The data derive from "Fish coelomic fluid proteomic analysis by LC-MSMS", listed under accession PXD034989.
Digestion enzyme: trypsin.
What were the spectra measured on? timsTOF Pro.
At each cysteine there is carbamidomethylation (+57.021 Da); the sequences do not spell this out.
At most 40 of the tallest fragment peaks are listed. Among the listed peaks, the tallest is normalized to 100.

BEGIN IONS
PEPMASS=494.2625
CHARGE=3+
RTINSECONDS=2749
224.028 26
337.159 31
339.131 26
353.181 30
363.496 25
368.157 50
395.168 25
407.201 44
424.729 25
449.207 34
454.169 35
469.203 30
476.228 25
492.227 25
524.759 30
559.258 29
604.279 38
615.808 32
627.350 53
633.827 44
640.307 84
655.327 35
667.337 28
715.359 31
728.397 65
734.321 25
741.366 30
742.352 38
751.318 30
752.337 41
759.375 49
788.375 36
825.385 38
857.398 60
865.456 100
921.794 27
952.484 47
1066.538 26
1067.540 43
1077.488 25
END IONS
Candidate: LTSINSHTFYGLK
Certainty: 0.99
Other possibilities: none found
Monoisotopic mass: 1479.7722 Da; Mass error: -4.4 ppm; Intensity explained: 24%; Bonds covered: 6 of 12; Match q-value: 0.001; Measured neutral mass: 1479.766 Da; Residues whose order the peaks leave open: L1-T2, S3-I4, F9-K13
Fragment matches:
524.76 → y9-H2O++
627.35 → y5
633.83 → y11++
728.40 → y6
865.46 → y7
952.48 → y8
1066.54 → y9